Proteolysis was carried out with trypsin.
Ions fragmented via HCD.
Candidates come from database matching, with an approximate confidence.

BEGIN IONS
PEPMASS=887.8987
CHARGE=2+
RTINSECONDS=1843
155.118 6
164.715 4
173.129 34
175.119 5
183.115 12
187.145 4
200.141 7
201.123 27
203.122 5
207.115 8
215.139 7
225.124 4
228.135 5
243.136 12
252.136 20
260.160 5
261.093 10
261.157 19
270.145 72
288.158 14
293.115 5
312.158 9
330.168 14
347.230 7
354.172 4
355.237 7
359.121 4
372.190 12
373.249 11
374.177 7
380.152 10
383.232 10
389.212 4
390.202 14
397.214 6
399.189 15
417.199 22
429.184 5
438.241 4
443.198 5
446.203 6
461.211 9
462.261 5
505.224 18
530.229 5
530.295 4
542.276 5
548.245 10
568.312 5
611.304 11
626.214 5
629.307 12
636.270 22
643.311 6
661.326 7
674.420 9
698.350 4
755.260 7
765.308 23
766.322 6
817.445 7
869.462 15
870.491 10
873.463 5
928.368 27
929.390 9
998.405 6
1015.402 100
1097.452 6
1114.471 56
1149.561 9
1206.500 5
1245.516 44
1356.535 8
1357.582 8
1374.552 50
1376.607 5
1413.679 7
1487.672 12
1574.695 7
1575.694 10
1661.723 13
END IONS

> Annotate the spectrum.
y8	1015.402
b3-H2O	270.145
y9	1114.471
y11	1374.552
y10	1245.516
a2	173.129
y7	928.368
b2	201.123
y6	765.308
y5	636.270
internal-SSIE	417.199
y2	261.157
y4	505.224
internal-SIE	330.168
y3	390.202
b3	288.158
y14	1661.723
internal-IE	243.136
b2-H2O	183.115
y3-H2O	372.190
b4-H2O	383.232
internal-EM	261.093
y13 M+1	1575.694
internal-SIEM	461.211
internal-SIE-H2O	312.158
y11-H2O	1356.535
b6	661.326
internal-IEM	374.177
internal-IE-CO	215.139
y13	1574.695
y9-NH3	1097.452
b6-H2O	643.311
internal-YE	293.115
a3	260.160
internal-IE-H2O	225.124
internal-DEN	359.121

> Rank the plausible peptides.
ISSIEMVSYEMDENK
Confidence: secure, 99%

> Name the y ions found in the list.
y2, y3, y4, y5, y6, y7, y8, y9, y10, y11, y13 and y14.

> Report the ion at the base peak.
Peak at m/z 1015.402, assigned y8: the last 8 residues (SYEMDENK), charge 1+.

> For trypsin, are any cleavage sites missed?
Zero.

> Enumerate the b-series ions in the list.
b2, b3 and b6.